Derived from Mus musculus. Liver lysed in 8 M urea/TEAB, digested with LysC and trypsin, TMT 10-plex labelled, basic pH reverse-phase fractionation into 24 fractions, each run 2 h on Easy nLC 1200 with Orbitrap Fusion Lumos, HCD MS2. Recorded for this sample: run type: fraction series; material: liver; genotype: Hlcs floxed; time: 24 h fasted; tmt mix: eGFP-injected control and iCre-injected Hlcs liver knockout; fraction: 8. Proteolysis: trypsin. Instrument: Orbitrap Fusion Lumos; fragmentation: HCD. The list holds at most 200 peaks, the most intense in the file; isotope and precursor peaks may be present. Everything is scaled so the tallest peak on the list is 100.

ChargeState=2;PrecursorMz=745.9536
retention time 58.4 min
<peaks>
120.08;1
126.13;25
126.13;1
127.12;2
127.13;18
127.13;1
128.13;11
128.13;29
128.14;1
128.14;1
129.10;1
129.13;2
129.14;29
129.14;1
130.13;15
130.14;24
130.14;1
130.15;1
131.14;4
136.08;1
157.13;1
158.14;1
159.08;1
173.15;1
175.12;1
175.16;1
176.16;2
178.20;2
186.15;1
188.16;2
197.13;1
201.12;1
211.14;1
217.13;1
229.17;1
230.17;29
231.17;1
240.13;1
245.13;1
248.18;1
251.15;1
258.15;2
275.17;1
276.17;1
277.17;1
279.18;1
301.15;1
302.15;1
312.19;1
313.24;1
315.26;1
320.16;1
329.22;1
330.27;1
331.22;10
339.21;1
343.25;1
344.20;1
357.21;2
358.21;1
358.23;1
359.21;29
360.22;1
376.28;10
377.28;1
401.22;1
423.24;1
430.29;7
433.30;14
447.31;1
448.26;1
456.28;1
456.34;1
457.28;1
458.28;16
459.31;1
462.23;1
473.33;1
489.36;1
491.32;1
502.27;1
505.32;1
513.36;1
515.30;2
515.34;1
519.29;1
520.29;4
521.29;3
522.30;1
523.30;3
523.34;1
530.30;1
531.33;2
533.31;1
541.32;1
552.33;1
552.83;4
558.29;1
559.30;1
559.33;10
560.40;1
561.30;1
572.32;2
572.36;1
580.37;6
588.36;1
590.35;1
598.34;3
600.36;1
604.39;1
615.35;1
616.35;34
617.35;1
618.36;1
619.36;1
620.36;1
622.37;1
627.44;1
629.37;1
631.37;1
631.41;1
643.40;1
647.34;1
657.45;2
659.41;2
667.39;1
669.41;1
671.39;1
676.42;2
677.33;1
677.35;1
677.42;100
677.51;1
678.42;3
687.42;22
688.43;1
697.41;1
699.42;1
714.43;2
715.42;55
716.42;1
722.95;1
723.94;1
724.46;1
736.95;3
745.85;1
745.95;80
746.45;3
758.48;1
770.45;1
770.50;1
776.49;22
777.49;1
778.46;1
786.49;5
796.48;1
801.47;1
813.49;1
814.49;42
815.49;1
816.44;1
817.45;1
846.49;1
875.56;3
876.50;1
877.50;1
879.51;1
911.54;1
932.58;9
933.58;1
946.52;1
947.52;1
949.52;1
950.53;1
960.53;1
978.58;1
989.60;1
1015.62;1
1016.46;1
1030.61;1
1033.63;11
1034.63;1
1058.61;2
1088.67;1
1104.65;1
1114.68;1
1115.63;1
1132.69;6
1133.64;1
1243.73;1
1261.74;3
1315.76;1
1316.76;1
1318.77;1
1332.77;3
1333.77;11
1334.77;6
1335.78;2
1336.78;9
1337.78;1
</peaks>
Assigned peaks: 376.28 y1 +K[+229.1629] | 433.30 y2 +G | 580.37 y3 +F | 677.42 y4 +P | 776.49 y5 +V | 875.56 y6 +V | 932.58 y7 +G | 1033.63 y8 +T | 1132.69 y9 +V | 359.21 b1 +[+229.1629]-E | 458.28 b2 +V | 559.33 b3 +T | 616.35 b4 +G | 715.42 b5 +V | 814.49 b6 +V | 911.54 b7 +P | 1058.61 b8 +F | 1115.63 b9 +G | 659.41 y4-18 | 1015.62 y8-18 | 1114.68 y9-18 | 541.32 b3-18 | 598.34 b4-18 | 697.41 b5-18 | 796.48 b6-18 | 331.22 a1 | 430.29 a2 | 531.33 a3 | 588.36 a4 | 687.42 a5 | 786.49 a6 | 1030.61 a8 | 736.95 parent-18^2 | 745.95 parent^2 | 159.08 internal TG | 197.13 internal VP | 201.12 internal VT | 217.13 internal PF-28 | 240.13 internal VTG-18 | 245.13 internal PF | 258.15 internal VTG | 302.15 internal PFG | 344.20 internal VPF | 357.21 internal VTGV | 401.22 internal VPFG | 120.08 immonium F | 230.17 whole tag | 126.13 tag reporter | 126.13 tag reporter | 127.12 tag reporter | 127.13 tag reporter | 127.13 tag reporter | 128.13 tag reporter | 128.13 tag reporter | 128.14 tag reporter | 128.14 tag reporter | 129.13 tag reporter | 129.14 tag reporter | 129.14 tag reporter | 130.13 tag reporter | 130.14 tag reporter | 130.14 tag reporter | 130.15 tag reporter | 131.14 tag reporter | 231.17 whole tag M+1 | 360.22 b1 M+1 | 377.28 y1 M+1 | 617.35 b4 M+1 | 618.36 b4 M+2 | 678.42 y4 M+1 | 688.43 a5 M+1 | 716.42 b5 M+1 | 746.45 parent^2 M+1 | 777.49 y5 M+1 | 815.49 b6 M+1 | 933.58 y7 M+1 | 1034.63 y8 M+1
Call: [+229.1629]-EVTGVVPFGK[+229.1629] - 99%
Modifications: a TMT 6/10/11-plex tag on the N-terminus and a TMT 6/10/11-plex tag on K10; Precursor mass error: +1.1 ppm; Explained intensity: 85%; Bond coverage: 9 of 9; Observed mass: 1489.893 Da; Residues the ladder does not order: none